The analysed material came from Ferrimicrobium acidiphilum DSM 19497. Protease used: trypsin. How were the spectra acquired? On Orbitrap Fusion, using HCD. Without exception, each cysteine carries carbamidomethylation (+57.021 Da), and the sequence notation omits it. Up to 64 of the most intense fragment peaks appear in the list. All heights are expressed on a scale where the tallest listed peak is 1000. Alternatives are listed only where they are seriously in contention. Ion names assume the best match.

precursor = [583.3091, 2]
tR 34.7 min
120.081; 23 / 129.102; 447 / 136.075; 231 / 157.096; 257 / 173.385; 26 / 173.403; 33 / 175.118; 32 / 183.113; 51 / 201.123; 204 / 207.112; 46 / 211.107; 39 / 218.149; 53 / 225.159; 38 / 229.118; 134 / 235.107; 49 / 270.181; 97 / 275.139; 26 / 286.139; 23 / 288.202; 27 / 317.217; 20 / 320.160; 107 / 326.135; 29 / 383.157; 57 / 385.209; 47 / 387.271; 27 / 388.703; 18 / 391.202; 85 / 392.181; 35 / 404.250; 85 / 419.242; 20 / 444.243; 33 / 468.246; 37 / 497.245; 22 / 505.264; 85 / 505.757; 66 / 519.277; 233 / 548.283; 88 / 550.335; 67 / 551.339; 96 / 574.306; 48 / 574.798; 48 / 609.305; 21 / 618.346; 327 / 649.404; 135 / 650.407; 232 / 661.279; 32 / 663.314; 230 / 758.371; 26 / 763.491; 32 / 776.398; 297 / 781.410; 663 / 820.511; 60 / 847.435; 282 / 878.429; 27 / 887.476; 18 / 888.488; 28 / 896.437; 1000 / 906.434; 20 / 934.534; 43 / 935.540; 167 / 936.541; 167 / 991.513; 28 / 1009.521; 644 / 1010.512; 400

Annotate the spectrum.
a2 129.102; immonium Y 136.075; b2 157.096; y2-NH3 201.123; y2 218.149; b3 270.181; y3 317.217; b4 385.209; internal LDY 392.181; y4 404.250; y9²⁺ 505.264; y5 519.277; precursor-H2O²⁺ 574.306; precursor-NH3²⁺ 574.798; y6 618.346; y7 781.410; y8-H2O 878.429; y8 896.437; y9-H2O 991.513; y9 1009.521

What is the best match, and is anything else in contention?
GVLDYVDSVAK, 0.99
Apparently also in the isolation window: EVDGIVYVLR [z=2] - y1 175.118; b2 229.118; y2 288.202; y3 387.271; y4 550.335; y5 649.404; y8 934.534